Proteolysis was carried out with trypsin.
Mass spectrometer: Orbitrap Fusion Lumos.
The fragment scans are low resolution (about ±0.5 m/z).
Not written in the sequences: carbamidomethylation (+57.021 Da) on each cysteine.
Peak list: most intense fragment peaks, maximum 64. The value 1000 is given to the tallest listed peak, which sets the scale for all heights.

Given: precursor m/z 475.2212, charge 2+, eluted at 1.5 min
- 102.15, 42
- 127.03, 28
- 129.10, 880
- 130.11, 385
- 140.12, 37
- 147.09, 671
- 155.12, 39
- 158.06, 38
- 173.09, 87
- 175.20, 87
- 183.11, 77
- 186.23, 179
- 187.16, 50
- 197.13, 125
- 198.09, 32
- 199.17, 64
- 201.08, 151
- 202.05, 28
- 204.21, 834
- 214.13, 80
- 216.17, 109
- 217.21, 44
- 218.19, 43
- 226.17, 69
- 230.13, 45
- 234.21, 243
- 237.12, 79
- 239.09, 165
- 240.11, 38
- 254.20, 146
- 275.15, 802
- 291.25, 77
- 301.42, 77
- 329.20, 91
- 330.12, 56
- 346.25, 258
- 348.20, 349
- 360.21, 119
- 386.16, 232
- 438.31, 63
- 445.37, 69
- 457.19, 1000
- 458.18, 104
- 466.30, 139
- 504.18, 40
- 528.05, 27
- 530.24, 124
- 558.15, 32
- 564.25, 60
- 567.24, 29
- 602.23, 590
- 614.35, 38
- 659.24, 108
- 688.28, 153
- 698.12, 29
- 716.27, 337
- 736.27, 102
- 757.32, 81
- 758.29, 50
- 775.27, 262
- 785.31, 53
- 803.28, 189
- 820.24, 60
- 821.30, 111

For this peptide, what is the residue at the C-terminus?
K (lysine).

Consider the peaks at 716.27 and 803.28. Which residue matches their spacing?
Peak-to-peak difference 87.01; matches serine (S), residue mass 87.03.

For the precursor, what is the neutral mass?
948.428 Da, obtained as 2 × (m/z − 1.00728).

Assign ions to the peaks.
147.09 [y1], 234.21 [y2], 291.25 [y3], 348.20 [y4], 564.25 [y6], 736.27 [y8], 214.13 [b2], 386.16 [b4], 602.23 [b6], 659.24 [b7], 716.27 [b8], 803.28 [b9], 129.10 [y1-18], 216.17 [y2-18], 197.13 [b2-17], 254.20 [b3-17], 785.31 [b9-18], 186.23 [a2], 688.28 [a8], 775.27 [a9], 466.30 [precursor-18^2]

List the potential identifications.
GRGDTDGGSK
How sure: 99%